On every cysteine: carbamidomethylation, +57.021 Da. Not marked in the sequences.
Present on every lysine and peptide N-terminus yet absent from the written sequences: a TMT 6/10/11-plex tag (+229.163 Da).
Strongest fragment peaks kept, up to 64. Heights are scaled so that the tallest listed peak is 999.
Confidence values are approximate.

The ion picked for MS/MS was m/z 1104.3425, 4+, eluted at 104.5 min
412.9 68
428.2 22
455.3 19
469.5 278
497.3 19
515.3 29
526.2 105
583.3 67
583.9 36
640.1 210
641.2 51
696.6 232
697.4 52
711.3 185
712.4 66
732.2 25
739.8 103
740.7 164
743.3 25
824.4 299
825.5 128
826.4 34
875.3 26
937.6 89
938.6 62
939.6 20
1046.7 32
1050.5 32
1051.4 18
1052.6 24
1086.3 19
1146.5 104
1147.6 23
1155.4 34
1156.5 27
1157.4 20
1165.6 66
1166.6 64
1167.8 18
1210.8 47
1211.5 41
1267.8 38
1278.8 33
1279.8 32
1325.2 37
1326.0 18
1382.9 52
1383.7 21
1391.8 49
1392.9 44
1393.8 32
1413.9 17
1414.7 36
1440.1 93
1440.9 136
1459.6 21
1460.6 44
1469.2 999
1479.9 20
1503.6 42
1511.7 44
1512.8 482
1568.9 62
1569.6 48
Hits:
  VVSPVLILDLISGDDDLEAQEDVTLEHLPESVLQDVIR via the M+1 peak [weak]
  VVSPVLILDLISGDDDLEAQ(deam)EDVTLEHLPESVLQDVIR [very weak]
  VVSPVLILDLISGDDDLEAQEDVTLEHLPESVLQ(deam)DVIR [very weak]
Observed mass: 4413.341 Da (M+1 peak)
Labelled peaks (best match):
743.3 → y6
1155.4 → y10
740.7 → y19+++
1146.5 → y20++
1210.8 → y21++
1511.7 → y27++
428.2 → b2
515.3 → b3
711.3 → b5
937.6 → b7
469.5 → b7++
1050.5 → b8
1165.6 → b9
1278.8 → b10
640.1 → b10++
1391.8 → b11
696.6 → b11++
739.8 → b12++
824.4 → b6 or y7-H2O
1440.1 → b25++ or y25++
712.4 → b5 isotope
938.6 → b7 isotope
1051.4 → b8 isotope
1156.5 → y10 isotope
1279.8 → b10 isotope
1392.9 → b11 isotope

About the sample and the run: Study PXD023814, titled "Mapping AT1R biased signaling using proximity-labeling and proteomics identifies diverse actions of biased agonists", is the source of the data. Sample source (organism): Homo sapiens. Conditions of this sample: material: cells (streptavidin-enriched proximity-labeled proteins); genotype: doxycycline-inducible AT1R-APEX overexpression; extract: biotin-streptavidin enrichment; method: TMT multiplexed labeling, Orbitrap. The peptides result from digestion with trypsin. Fragmentation: CID. The fragment scans are low resolution (about ±0.5 m/z).